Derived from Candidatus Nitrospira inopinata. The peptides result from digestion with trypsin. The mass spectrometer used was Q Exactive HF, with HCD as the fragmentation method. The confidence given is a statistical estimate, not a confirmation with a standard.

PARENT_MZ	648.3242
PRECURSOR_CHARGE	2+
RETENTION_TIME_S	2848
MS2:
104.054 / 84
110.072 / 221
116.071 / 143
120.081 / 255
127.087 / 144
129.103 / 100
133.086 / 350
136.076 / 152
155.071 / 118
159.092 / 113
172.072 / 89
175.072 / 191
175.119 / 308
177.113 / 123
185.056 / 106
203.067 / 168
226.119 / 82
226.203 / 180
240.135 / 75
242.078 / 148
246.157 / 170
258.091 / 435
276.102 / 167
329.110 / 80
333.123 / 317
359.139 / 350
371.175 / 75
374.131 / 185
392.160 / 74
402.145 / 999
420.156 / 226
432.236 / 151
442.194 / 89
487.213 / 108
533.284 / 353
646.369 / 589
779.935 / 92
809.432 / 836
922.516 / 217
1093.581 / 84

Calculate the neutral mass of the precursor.
Computed: 1294.634 Da. Method: (m/z − 1.00728) × 2.

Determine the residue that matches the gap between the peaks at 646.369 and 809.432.
With a residue mass of 163.063, tyrosine (Y) matches the gap of 163.063.

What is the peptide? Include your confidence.
DSGNLYLTWAR
Chance of being right: 99%

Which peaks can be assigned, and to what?
y1+ 175.119, y2+ 246.157, y3+ 432.236, y4+ 533.284, y5+ 646.369, y6+ 809.432, y7+ 922.516, y9+ 1093.581, b2+ 203.067, b4+ 374.131, b5+ 487.213, b2-H2O+ 185.056, b3-H2O+ 242.078, a2+ 175.072, internal GN 172.072, imm(Y) 136.076, imm(W) 159.092

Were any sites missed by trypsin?
None.